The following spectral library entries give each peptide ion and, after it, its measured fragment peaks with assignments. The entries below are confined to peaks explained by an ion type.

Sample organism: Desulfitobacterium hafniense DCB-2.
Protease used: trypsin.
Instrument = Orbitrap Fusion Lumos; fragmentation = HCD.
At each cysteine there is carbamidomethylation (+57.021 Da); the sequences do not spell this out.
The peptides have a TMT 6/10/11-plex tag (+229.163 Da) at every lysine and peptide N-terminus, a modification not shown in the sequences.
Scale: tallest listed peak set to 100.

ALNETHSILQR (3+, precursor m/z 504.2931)
[616.383,100.0] "y5"|[110.072,68.3] "imm(H)"|[657.383,60.4] "b4"|[528.339,55.4] "b3"
[758.431,37.6] "b5"|[753.443,30.7] "y6"|[414.295,27.7] "b2"|[629.388,26.3] "a4"
[301.210,26.3] "b1"|[175.120,25.2] "y1"|[740.421,18.2] "b5-H2O"|[416.265,17.6] "y3"
[730.436,13.5] "a5"|[286.153,11.9] "y2-NH3"|[377.225,11.8] "y6^2+"|[230.172,11.0] "cleaved tag"
[482.760,11.0] "b7-H2O^2+"|[368.220,9.8] "y6-H2O^2+"|[491.766,9.8] "b7^2+"|[399.238,8.2] "y3-NH3"
[225.100,7.8] "HS internal"|[303.180,7.8] "y2"|[239.116,7.6] "TH internal"|[102.056,7.5] "imm(E)"
[854.491,7.3] "y7"|[242.152,6.9] "LQ internal"|[448.249,6.7] "b6^2+"|[273.215,6.7] "a1"
[500.344,6.7] "a3"|[386.300,5.6] "a2"|[735.432,5.4] "y6-H2O"|[173.130,4.9] "SI-CO internal"
[201.125,4.8] "SI internal"|[598.372,4.8] "y5-H2O"|[158.094,4.5] "y1-NH3"
Match confidence: 99%

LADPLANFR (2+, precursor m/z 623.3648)
[717.408,100.0] "y6"|[529.321,57.4] "b3"|[230.171,42.8] "cleaved tag"|[175.120,18.3] "y1"
[343.256,14.8] "b1"|[626.374,11.0] "b4"|[315.261,10.2] "a1"|[120.081,9.5] "imm(F)"
[414.294,7.5] "b2"|[700.381,7.2] "y6-NH3"|[158.093,6.6] "y1-NH3"|[739.459,6.2] "b5"
[305.162,5.7] "y2-NH3"|[183.150,5.6] "PL-CO internal"|[282.183,5.3] "PLA internal"|[396.226,5.2] "PLAN internal"
[211.145,5.1] "PL internal"|[810.496,4.9] "b6"|[924.539,4.7] "b7"|[903.473,4.2] "y8"
[419.206,3.7] "y3-NH3"|[322.189,3.5] "y2"|[711.464,3.3] "a5"
Match confidence: 99%

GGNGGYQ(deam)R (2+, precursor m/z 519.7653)
[175.120,100.0] "y1"|[572.302,80.5] "b5"|[136.076,60.5] "imm(Y)"|[707.371,49.5] "a6"
[735.366,39.2] "b6"|[230.171,30.9] "cleaved tag"|[864.408,23.0] "b7"|[158.093,19.8] "y1-NH3"
[515.280,19.1] "b4"|[458.259,18.5] "b3"|[836.413,16.5] "a7"|[544.306,13.6] "a5"
[287.136,11.5] "y2-NH3"|[581.269,10.9] "y5"|[511.253,10.8] "parent-NH3^2+"|[172.072,9.7] "GN internal"
[752.336,9.3] "y7"|[112.087,7.7] "imm(R-NH3)"|[344.215,7.6] "b2"|[510.759,7.1] "parent-H2O^2+"
[304.163,6.5] "y2"
Match confidence: 99%

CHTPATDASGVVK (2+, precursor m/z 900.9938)
[1173.675,100.0] "y10"|[527.264,66.2] "b2"|[230.172,58.4] "cleaved tag"|[628.313,52.1] "b3"
[376.279,51.0] "y1"|[390.204,46.0] "b1"|[789.510,45.6] "y6"|[475.349,36.5] "y2"
[362.209,31.3] "a1"|[499.269,30.6] "a2"|[631.440,29.4] "y4"|[1012.480,28.1] "b7"
[718.472,23.1] "y5"|[1274.723,20.7] "y11"|[600.318,20.3] "a3"|[891.991,17.0] "parent-H2O^2+"
[796.406,15.1] "b5"|[1155.667,13.7] "y10-H2O"|[1326.635,12.6] "b11"|[1005.581,12.5] "y8"
[110.072,12.2] "imm(H)"|[994.470,12.1] "b7-H2O"|[1083.506,11.4] "b8"|[239.116,10.8] "HT internal"
[1076.617,10.1] "y9"|[904.536,9.4] "y7"|[506.743,8.8] "b7^2+"
Match confidence: 99%